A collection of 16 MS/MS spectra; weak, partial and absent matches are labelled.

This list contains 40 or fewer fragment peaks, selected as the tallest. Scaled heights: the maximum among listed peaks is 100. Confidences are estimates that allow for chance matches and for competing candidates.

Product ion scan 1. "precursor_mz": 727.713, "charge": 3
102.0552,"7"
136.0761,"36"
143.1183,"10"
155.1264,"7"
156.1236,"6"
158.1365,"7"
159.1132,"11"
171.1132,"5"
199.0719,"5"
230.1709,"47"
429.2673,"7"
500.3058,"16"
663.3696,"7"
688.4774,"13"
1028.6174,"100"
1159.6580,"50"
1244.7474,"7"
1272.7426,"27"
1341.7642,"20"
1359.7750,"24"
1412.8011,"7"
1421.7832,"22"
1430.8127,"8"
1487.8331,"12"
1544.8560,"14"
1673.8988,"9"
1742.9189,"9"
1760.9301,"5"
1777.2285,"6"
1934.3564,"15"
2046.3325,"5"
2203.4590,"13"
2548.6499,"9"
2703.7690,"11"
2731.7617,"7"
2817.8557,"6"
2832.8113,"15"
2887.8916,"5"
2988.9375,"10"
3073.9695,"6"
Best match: [TMT6plex]-AQAYQTGK[TMT6plex]DISTNYY
P(correct): 0.55
Not ruled out: none in contention
Marked peaks:
- imm(Y), 136.0761
- intact tag, 230.1709
- b2, 429.2673
- b3, 500.3058
- b4, 663.3696
- b9, 1421.7832

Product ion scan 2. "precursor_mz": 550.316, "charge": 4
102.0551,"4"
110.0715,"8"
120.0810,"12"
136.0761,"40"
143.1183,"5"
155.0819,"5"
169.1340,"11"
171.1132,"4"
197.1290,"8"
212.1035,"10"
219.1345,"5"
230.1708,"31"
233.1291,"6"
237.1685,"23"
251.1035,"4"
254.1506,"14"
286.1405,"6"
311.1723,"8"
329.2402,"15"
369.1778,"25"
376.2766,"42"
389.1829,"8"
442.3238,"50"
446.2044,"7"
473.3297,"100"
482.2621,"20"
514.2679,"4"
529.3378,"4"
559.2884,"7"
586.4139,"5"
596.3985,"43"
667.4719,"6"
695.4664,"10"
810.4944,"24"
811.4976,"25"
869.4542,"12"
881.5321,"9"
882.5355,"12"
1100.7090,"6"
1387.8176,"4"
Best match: IGPYQPNVPVGIDYVIPK[TMT6plex]
P(correct): 0.90
Not ruled out: none in contention
Formula: C102[13C]4H165N22[15N]O27; Matched intensity: 53%; Stretches of unproven order: I1-G2, P3-Q5, P6-V8, P9-V15
Marked peaks:
- imm(Y), 136.0761
- a2, 143.1183
- b2, 171.1132
- intact tag, 230.1708
- y2(2+), 237.1685
- internal PVG, 254.1506
- internal GID, 286.1405
- internal PNV, 311.1723
- y1, 376.2766
- internal PYQ, 389.1829
- internal GPYQ, 446.2044
- y2, 473.3297
- internal PVGID, 482.2621
- b5, 559.2884
- y3, 586.4139
- y4-18, 667.4719
- b8, 869.4542

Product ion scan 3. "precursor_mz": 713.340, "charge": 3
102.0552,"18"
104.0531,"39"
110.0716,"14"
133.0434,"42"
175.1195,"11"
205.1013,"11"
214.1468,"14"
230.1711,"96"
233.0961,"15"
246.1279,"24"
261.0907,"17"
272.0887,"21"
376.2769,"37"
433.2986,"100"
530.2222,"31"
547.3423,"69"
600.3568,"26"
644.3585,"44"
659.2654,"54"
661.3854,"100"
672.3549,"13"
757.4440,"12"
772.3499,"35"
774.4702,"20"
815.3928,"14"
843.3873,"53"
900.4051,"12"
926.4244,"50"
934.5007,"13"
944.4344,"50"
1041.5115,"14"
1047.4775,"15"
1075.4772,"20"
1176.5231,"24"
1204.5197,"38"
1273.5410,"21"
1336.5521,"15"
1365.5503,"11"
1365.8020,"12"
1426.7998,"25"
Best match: EREDEIATMEC[Carbamidomethyl]INNGK[TMT6plex]
P(correct): 0.99
Not ruled out: none in contention
Formula: C83[13C]4H145N24[15N]O33S2; Matched intensity: 81%; Stretches of unproven order: E1-D4
Marked peaks:
- a1, 102.0552
- imm(M), 104.0531
- imm(C(cam)), 133.0434
- internal TM-28, 205.1013
- intact tag, 230.1711
- internal TM, 233.0961
- internal ME, 261.0907
- y1, 376.2769
- y2, 433.2986
- b4, 530.2222
- y3, 547.3423
- y4-17, 644.3585
- b5, 659.2654
- y4, 661.3854
- y5-17, 757.4440
- b6, 772.3499
- y5, 774.4702
- a7, 815.3928
- b7, 843.3873
- b8-18, 926.4244
- y6, 934.5007
- b8, 944.4344
- a9, 1047.4775
- b9, 1075.4772
- a10, 1176.5231
- b10, 1204.5197

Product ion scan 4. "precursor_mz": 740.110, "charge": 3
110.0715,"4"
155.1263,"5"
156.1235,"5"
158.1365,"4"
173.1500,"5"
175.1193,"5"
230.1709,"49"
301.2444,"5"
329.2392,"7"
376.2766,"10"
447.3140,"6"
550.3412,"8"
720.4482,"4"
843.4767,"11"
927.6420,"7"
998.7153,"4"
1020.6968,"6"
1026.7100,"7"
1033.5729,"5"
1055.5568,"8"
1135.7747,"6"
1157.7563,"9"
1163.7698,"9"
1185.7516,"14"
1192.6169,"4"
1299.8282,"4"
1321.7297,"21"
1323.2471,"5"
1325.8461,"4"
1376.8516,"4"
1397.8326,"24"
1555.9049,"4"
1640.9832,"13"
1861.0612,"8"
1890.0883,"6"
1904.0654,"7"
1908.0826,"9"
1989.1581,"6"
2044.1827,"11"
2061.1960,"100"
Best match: [TMT6plex]-VLK[TMT6plex]QVHPDTGISSK[TMT6plex] plus a sodium ion in place of a proton (+21.982 Da), site not determined
P(correct): 0.90
Not ruled out: none in contention
Marked peaks:
- imm(H), 110.0715
- intact tag, 230.1709
- a1, 301.2444
- b1, 329.2392
- y1, 376.2766
- y3, 550.3412
- y5, 720.4482
- b4, 927.6420
- a5, 998.7153
- b5, 1026.7100
- y8, 1055.5568
- a6, 1135.7747
- b6, 1163.7698
- y9, 1192.6169
- b8, 1397.8326
- b10, 1555.9049
- y13, 1890.0883

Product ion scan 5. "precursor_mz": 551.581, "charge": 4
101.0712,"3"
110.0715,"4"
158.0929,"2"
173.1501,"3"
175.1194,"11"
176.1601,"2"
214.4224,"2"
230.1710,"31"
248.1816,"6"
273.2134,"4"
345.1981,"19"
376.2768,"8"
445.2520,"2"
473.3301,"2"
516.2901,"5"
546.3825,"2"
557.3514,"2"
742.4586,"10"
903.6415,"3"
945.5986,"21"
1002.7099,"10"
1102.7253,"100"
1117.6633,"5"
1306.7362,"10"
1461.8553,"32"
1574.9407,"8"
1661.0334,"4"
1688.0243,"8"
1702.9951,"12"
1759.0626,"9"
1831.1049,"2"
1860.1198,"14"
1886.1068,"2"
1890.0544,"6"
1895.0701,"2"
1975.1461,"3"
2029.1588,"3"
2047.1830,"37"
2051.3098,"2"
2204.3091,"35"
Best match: [TMT6plex]-N[Deamidated]TK[TMT6plex]K[TMT6plex]EGDLIAAQAR
P(correct): 0.90
Not ruled out: none in contention
Formula: C87[13C]12H170N23[15N]3O29; Matched intensity: 31%; Stretches of unproven order: T2-D7, A11-A13
Marked peaks:
- imm(Q), 101.0712
- y1-17, 158.0929
- y1, 175.1194
- intact tag, 230.1710
- b1, 345.1981
- y4, 445.2520
- y5, 516.2901
- y7, 742.4586
- b7, 1461.8553
- b8, 1574.9407
- b9, 1688.0243
- b10, 1759.0626

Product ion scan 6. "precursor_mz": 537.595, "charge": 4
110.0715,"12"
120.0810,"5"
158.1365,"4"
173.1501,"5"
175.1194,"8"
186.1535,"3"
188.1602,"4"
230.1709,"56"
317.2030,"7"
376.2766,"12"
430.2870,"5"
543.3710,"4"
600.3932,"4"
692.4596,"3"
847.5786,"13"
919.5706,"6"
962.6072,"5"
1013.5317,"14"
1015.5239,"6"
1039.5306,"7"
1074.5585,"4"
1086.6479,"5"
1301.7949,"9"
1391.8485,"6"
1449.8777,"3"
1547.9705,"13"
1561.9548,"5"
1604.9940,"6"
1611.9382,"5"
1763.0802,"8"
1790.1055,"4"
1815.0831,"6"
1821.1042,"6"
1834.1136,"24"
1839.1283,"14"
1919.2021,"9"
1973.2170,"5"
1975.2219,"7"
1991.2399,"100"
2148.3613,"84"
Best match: [TMT6plex]-SLLGVK[TMT6plex]EN[Deamidated]NK[TMT6plex]K[TMT6plex]
P(correct): 0.90
Not ruled out: none in contention
Formula: C85[13C]16H175N19[15N]4O26; Matched intensity: 25%; Stretches of unproven order: V5-E7, N9-K10
Marked peaks:
- intact tag, 230.1709
- b1, 317.2030
- y1, 376.2766
- b2, 430.2870
- b3, 543.3710
- b4, 600.3932
- y3, 847.5786
- y4, 962.6072
- y7, 1547.9705
- y8, 1604.9940

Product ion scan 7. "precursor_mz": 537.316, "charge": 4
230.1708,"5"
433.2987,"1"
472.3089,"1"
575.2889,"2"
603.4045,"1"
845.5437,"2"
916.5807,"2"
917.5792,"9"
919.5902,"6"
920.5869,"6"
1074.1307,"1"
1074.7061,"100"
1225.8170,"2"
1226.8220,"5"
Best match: [TMT6plex]-TEN[Deamidated]STSAPAAK[TMT6plex]PK[TMT6plex]R
P(correct): 0.55
Not ruled out: none in contention
Marked peaks:
- intact tag, 230.1708
- b3, 575.2889
- y7, 1225.8170

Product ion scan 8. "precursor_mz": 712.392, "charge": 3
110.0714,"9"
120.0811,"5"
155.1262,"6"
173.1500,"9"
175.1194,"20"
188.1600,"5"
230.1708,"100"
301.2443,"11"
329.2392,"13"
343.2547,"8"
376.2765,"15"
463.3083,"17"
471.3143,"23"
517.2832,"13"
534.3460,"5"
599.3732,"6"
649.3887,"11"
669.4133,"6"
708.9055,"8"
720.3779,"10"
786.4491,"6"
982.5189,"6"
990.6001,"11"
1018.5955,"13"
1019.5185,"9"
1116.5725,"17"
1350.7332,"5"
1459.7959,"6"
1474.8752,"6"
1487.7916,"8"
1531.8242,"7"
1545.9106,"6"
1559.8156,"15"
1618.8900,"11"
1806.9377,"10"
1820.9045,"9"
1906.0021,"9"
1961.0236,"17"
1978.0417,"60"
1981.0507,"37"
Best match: [TMT6plex]-ATDK[TMT6plex]GSPPMSEITSVR via the M+1 peak
P(correct): 0.90
Not ruled out: none in contention
Formula: C85[13C]8H158N22[15N]2O30S; Matched intensity: 36%; Stretches of unproven order: A1-D3, K4-S6, P8-E11, I12-V15
Marked peaks:
- y1, 175.1194
- intact tag, 230.1708
- b3, 517.2832
- a6, 990.6001
- b6, 1018.5955
- y9, 1019.5185
- y10, 1116.5725
- a11, 1531.8242
- b11, 1559.8156

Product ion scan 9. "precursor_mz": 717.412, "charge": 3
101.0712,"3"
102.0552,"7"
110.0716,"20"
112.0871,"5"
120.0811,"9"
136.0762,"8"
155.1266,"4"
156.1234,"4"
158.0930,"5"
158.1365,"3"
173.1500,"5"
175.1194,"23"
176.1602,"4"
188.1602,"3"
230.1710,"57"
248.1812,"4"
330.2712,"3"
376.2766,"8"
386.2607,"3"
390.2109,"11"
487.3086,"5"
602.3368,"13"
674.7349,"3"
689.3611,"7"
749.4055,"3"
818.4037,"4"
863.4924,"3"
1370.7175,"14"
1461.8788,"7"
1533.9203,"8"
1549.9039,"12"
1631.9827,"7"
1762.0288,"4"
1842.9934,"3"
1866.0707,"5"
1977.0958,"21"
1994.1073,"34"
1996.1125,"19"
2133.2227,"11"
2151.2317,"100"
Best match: EK[TMT6plex]DFLLK[TMT6plex]EAVESQR
P(correct): 0.99
Not ruled out: none in contention
Formula: C90[13C]8H162N22[15N]2O29; Matched intensity: 35%; Stretches of unproven order: E1-K2, L5-K7, A9-V10, S12-Q13
Marked peaks:
- imm(Q), 101.0712
- a1, 102.0552
- imm(R-17), 112.0871
- imm(F), 120.0811
- y1-17, 158.0930
- y1, 175.1194
- intact tag, 230.1710
- y3, 390.2109
- b2, 487.3086
- b3, 602.3368
- y6, 689.3611
- b4, 749.4055
- y7, 818.4037
- b8, 1461.8788
- b10, 1631.9827

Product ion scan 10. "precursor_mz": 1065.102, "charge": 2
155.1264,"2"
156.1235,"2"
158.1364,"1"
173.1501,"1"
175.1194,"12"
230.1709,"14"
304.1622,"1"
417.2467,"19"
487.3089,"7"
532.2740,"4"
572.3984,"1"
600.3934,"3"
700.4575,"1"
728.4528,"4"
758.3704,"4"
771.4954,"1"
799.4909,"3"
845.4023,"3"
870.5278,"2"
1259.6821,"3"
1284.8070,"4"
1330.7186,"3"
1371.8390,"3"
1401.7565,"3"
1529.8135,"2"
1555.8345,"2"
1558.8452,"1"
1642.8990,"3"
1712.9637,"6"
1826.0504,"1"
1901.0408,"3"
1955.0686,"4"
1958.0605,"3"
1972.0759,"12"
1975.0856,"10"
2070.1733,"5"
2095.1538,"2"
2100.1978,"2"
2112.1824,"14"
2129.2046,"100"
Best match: K[TMT6plex]ELQAAGK[TMT6plex]SPEDLER
P(correct): 0.70
Not ruled out: [TMT6plex]-KELQAAGK[TMT6plex]SPEDLER (prob. 0.30)
Marked peaks (best match):
- y1, 175.1194
- intact tag, 230.1709
- y2, 304.1622
- y3, 417.2467
- b2, 487.3089
- y4, 532.2740
- a3, 572.3984
- b3, 600.3934
- a4, 700.4575
- b4, 728.4528
- y6, 758.3704
- a5, 771.4954
- b5, 799.4909
- y7, 845.4023
- b6, 870.5278
- y9, 1259.6821
- b8, 1284.8070
- y10, 1330.7186
- b9, 1371.8390
- y11, 1401.7565
- y12, 1529.8135
- y13, 1642.8990
- b12, 1712.9637
- b13, 1826.0504
- parent, 2129.2046

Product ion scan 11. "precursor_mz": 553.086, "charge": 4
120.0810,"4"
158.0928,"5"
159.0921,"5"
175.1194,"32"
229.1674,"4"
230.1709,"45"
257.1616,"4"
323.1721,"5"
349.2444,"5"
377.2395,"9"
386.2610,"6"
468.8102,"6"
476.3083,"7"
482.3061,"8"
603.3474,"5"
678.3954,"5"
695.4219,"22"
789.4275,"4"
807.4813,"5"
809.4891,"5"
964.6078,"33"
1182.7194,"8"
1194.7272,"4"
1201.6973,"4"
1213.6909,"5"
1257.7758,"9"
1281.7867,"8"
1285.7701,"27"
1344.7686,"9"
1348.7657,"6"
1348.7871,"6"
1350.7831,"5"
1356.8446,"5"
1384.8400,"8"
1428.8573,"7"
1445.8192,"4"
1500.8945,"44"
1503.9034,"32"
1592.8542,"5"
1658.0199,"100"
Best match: LK[TMT6plex]NPK[TMT6plex]NPGLWLESVR
P(correct): 0.60
Not ruled out: none in contention
Marked peaks:
- y1-17, 158.0928
- imm(W), 159.0921
- y1, 175.1194
- intact tag, 230.1709
- y2-17, 257.1616
- y5, 603.3474
- y6, 789.4275

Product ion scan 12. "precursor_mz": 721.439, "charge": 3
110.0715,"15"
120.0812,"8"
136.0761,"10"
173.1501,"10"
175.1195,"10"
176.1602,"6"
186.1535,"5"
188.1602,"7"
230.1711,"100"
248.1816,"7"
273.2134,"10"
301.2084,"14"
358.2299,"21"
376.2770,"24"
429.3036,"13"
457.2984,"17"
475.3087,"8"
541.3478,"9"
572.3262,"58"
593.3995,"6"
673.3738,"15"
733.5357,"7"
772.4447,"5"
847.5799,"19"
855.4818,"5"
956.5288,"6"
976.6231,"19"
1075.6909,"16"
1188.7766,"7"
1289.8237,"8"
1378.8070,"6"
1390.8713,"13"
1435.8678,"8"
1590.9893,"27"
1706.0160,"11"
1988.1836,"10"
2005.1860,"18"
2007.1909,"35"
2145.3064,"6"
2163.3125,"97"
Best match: [TMT6plex]-AGVN[Deamidated]TVTTLVENK[TMT6plex]K[TMT6plex]
P(correct): 0.99
Not ruled out: none in contention
Formula: C87[13C]12H171N20[15N]3O29; Matched intensity: 60%; Stretches of unproven order: none
Marked peaks:
- intact tag, 230.1711
- a1, 273.2134
- b1, 301.2084
- b2, 358.2299
- y1, 376.2770
- a3, 429.3036
- b3, 457.2984
- b4, 572.3262
- b5, 673.3738
- y2, 733.5357
- b6, 772.4447
- y3, 847.5799
- b7-18, 855.4818
- b8-18, 956.5288
- y4, 976.6231
- y5, 1075.6909
- y6, 1188.7766
- y7, 1289.8237
- y8, 1390.8713
- y10, 1590.9893
- y11, 1706.0160

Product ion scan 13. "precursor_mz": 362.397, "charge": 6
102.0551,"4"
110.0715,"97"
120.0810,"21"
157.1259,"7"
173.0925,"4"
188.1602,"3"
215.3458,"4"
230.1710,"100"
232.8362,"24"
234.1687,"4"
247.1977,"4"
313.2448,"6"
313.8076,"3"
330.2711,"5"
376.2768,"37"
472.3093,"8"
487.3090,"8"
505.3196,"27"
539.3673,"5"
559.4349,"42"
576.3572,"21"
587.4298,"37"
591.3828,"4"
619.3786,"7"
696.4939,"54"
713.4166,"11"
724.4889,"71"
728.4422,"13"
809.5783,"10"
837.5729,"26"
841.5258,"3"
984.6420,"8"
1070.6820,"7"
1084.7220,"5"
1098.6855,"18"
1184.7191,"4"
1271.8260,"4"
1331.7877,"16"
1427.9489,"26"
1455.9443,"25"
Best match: [TMT6plex]-K[TMT6plex]HIFNK[TMT6plex]HAEK[TMT6plex] via the M+1 peak
P(correct): 0.99
Not ruled out: none in contention
Formula: C89[13C]16H170N22[15N]4O22; Matched intensity: 87%; Stretches of unproven order: none
Marked peaks:
- imm(E), 102.0551
- imm(H), 110.0715
- imm(F), 120.0810
- intact tag, 230.1710
- y1, 376.2768
- internal NK[TMT6plex], 472.3093
- y2-18, 487.3090
- y2, 505.3196
- a1, 559.4349
- y3, 576.3572
- b1, 587.4298
- internal FNK[TMT6plex], 619.3786
- a2, 696.4939
- y4, 713.4166
- b2, 724.4889
- a3, 809.5783
- b3, 837.5729
- b4, 984.6420
- y5, 1070.6820
- b5, 1098.6855
- y6, 1184.7191
- y7, 1331.7877
- a6, 1427.9489
- b6, 1455.9443

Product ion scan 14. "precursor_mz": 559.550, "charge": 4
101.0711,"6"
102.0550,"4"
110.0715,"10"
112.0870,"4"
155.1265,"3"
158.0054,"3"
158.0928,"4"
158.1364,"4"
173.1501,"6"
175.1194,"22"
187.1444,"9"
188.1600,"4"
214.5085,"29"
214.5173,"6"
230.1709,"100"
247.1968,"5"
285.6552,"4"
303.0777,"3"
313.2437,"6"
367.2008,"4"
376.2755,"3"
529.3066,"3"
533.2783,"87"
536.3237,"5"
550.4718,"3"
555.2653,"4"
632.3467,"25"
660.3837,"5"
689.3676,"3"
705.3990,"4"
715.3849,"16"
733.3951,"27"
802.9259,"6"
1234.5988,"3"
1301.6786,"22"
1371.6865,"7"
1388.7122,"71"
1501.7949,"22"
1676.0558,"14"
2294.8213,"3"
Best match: [TMT6plex]-TSDVTISSNK[TMT6plex]STNHER via the M+1 peak
P(correct): 0.90
Not ruled out: none in contention
Formula: C86[13C]8H158N26[15N]2O34; Matched intensity: 75%; Stretches of unproven order: T1-D3, S8-T12, N13-E15
Marked peaks:
- imm(E), 102.0550
- imm(H), 110.0715
- imm(R-17), 112.0870
- y1-17, 158.0928
- y1, 175.1194
- intact tag, 230.1709
- b3, 533.2783
- y4, 555.2653
- b4, 632.3467
- a5, 705.3990
- b5-18, 715.3849
- b5, 733.3951
- y9, 1301.6786
- y10-17, 1371.6865
- y10, 1388.7122
- y11, 1501.7949

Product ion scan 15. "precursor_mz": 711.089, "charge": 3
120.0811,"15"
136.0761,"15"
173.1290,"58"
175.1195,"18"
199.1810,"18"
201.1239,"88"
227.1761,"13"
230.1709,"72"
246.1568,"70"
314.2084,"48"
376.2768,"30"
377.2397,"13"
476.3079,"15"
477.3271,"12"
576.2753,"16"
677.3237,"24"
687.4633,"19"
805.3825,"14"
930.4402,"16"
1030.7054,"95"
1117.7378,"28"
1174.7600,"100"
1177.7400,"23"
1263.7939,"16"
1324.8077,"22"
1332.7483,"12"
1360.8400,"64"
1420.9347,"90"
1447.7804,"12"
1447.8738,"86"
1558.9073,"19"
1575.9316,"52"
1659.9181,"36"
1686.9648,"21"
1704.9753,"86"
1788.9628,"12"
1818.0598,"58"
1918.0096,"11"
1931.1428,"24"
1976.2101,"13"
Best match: TVIIEQSWGSPK[TMT6plex]VTK[TMT6plex]
P(correct): 0.99
Not ruled out: none in contention
Formula: C92[13C]8H165N21[15N]2O27; Matched intensity: 67%; Stretches of unproven order: T1-V2, P11-V13
Marked peaks:
- a2, 173.1290
- internal II-28, 199.1810
- b2, 201.1239
- internal II, 227.1761
- intact tag, 230.1709
- b3, 314.2084
- y1, 376.2768
- y2, 477.3271
- y5, 1030.7054
- y6, 1117.7378
- y7, 1174.7600
- y8, 1360.8400
- y9, 1447.8738
- y10-17, 1558.9073
- y10, 1575.9316
- y11-18, 1686.9648
- y11, 1704.9753
- y12, 1818.0598
- y13, 1931.1428

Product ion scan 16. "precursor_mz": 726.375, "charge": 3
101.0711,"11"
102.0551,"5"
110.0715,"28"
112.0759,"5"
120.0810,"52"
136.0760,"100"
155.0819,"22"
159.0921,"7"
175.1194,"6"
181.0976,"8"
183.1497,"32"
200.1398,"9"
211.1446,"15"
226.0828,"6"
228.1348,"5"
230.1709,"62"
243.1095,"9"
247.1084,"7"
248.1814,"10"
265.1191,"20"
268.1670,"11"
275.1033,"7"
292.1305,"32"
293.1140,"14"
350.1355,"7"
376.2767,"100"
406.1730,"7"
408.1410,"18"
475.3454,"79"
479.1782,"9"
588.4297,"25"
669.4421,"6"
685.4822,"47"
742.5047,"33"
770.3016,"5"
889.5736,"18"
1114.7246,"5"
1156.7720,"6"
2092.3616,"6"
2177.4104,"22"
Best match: YEDAYQYQNIFGPLVK[TMT6plex]
P(correct): 0.99
Not ruled out: none in contention
Formula: C100[13C]4H150N21[15N]O29; Matched intensity: 86%; Stretches of unproven order: Y1-E2, Y5-Q6, Y7-I10
Marked peaks:
- imm(Q), 101.0711
- imm(E), 102.0551
- imm(F), 120.0810
- imm(Y), 136.0760
- internal GP, 155.0819
- internal PL-28, 183.1497
- internal NI-28, 200.1398
- internal PL, 211.1446
- internal NI, 228.1348
- intact tag, 230.1709
- internal QN, 243.1095
- a2, 265.1191
- internal GPL, 268.1670
- b2-18, 275.1033
- internal YQ, 292.1305
- b2, 293.1140
- internal DAY, 350.1355
- y1, 376.2767
- internal YQN, 406.1730
- b3, 408.1410
- y2, 475.3454
- b4, 479.1782
- y3, 588.4297
- y4, 685.4822
- y5, 742.5047
- b6, 770.3016
- y6, 889.5736

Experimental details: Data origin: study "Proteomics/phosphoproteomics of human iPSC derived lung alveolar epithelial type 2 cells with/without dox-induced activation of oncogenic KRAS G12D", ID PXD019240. Species sampled: Homo sapiens. Digestion protease: trypsin. These spectra were measured on Q Exactive HF-X. Note that fragments of known charge are reported as if singly charged.